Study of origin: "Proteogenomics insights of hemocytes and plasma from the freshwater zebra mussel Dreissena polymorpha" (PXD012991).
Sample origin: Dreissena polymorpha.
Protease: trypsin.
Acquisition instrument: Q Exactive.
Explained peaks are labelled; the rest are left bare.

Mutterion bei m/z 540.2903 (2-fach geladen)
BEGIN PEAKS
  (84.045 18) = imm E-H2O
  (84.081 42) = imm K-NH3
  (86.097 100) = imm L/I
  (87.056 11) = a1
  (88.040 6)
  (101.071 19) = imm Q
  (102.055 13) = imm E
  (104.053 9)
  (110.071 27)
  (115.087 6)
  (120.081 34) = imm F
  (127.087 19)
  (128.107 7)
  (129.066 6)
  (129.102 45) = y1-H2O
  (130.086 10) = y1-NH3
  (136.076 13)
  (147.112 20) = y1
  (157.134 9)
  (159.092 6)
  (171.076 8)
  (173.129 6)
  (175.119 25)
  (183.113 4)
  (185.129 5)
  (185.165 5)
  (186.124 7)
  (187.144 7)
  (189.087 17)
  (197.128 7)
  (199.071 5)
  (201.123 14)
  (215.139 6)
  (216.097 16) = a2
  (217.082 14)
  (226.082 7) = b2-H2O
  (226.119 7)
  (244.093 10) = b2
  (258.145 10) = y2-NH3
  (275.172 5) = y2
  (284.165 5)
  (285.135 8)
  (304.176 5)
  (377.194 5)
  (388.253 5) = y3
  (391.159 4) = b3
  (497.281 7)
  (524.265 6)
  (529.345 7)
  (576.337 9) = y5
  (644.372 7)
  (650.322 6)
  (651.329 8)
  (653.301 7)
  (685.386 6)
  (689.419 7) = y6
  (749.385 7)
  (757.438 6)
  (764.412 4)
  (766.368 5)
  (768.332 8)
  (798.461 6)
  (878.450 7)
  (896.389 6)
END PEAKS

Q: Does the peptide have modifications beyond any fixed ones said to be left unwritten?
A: The answer is no.

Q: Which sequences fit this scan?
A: NEFISTIQK
Certainty: very strong
Also possible: none in contention
Apparently also in the isolation window: LAQDEFAMR/2 at m/z 540.76, with y1 (175.119); b2 (185.129); y3 (377.194); y4 (524.265); y6 (768.332); y7 (896.389)